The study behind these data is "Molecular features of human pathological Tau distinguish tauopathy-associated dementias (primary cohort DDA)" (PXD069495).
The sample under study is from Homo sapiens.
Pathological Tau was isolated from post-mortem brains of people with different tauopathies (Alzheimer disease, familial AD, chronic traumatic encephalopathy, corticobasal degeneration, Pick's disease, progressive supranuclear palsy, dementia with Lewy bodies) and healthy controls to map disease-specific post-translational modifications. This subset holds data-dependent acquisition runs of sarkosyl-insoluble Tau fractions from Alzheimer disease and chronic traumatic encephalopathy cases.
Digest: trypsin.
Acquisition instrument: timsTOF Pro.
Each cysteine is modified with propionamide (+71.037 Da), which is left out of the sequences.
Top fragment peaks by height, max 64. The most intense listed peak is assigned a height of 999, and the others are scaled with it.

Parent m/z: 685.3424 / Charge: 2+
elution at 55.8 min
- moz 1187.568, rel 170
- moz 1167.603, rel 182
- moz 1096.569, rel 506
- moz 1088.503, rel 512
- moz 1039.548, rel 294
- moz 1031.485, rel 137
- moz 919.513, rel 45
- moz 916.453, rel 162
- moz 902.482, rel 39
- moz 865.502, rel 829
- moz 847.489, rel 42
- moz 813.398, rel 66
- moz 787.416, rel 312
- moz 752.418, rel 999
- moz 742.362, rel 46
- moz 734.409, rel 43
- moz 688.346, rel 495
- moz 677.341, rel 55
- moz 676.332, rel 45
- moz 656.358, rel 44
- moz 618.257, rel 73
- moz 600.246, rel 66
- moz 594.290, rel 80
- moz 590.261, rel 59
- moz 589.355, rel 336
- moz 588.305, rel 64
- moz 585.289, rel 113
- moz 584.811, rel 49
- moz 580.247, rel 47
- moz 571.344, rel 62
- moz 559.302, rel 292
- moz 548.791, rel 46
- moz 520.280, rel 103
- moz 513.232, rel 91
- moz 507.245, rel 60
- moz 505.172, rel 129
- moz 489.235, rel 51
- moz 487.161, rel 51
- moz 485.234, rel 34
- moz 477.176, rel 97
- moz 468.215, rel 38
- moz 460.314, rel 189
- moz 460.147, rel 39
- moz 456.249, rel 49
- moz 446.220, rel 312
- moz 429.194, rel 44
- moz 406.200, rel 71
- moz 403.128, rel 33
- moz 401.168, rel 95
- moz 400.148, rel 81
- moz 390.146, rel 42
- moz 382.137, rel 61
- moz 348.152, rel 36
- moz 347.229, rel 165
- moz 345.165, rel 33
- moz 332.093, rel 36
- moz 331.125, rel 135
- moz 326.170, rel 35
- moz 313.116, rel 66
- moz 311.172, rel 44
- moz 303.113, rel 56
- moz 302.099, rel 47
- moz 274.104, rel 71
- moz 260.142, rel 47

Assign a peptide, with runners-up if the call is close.
SDAGCLYELTVK - almost certain, 99%

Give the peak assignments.
  274.10 b(3)
  303.11 int. AGC
  313.12 b(4)-H2O
  331.13 b(4)
  347.23 y(3)
  406.20 int. LYE
  460.31 y(4)
  477.18 a(5)
  487.16 b(5)-H2O
  505.17 b(5)
  507.25 int. YELT
  520.28 y(8)++
  548.79 y(9)++
  571.34 y(5)-H2O
  580.25 int. CLYE
  589.36 y(5)
  590.26 a(6)
  600.25 b(6)-H2O
  618.26 b(6)
  676.33 prec-H2O++
  734.41 y(6)-H2O
  752.42 y(6)
  847.49 y(7)-H2O
  865.50 y(7)
  1039.55 y(8)
  1096.57 y(9)
  1167.60 y(10)

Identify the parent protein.
F-box only protein 2 (FBXO2, Q9UK22), residues 211 to 222.

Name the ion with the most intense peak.
Ion: y(6). m/z: 752.418. Corresponds to the last 6 residues (YELTVK), charge 1+.